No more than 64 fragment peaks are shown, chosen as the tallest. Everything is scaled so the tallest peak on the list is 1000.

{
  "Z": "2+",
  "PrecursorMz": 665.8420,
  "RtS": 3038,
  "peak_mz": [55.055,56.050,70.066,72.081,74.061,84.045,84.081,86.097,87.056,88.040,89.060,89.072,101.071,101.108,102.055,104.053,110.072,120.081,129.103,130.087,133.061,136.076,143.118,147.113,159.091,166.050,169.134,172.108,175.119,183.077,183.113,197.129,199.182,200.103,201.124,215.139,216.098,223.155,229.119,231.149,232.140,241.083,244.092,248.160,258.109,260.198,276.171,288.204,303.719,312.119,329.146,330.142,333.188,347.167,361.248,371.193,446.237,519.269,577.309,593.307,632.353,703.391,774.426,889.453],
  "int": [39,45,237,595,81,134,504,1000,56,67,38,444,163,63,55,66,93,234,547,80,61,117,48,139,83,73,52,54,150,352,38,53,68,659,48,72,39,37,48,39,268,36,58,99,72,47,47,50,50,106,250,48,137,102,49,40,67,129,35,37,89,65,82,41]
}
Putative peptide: AQELDAALWGTR 0.99
Modifications: none; Theoretical neutral mass: 1329.6677 Da; Mass error: +1.3 ppm; Explained intensity: 44%; Backbone bonds with an ion: 10 of 11; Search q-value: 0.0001; Observed mass: 1329.669 Da; Order not shown by the fragments: A1-Q2
Peak annotations: 74.061: immonium T; 84.045: immonium E-H2O; 86.097: immonium L/I; 88.040: immonium D; 101.071: immonium Q; 102.055: immonium E; 159.091: immonium W; 172.108: a2; 175.119: y1; 183.077: b2-NH3; 200.103: b2; 258.109: internal DAA; 276.171: y2; 312.119: b3-NH3; 329.146: b3; 333.188: y3; 371.193: internal QEL; 519.269: y4; 632.353: y5; 703.391: y6; 774.426: y7; 889.453: y8

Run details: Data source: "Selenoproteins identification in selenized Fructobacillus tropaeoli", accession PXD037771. Sample from Fructobacillus tropaeoli. Experimental condition: strain: CRL 2034; material: cell-free extract; medium: MRSf; time: 24 h growth; extract: size-exclusion chromatography selenium peak fraction, trypsin digest. The proteins had been digested by trypsin. Spectra were acquired by HCD fragmentation; the instrument was Q Exactive HF.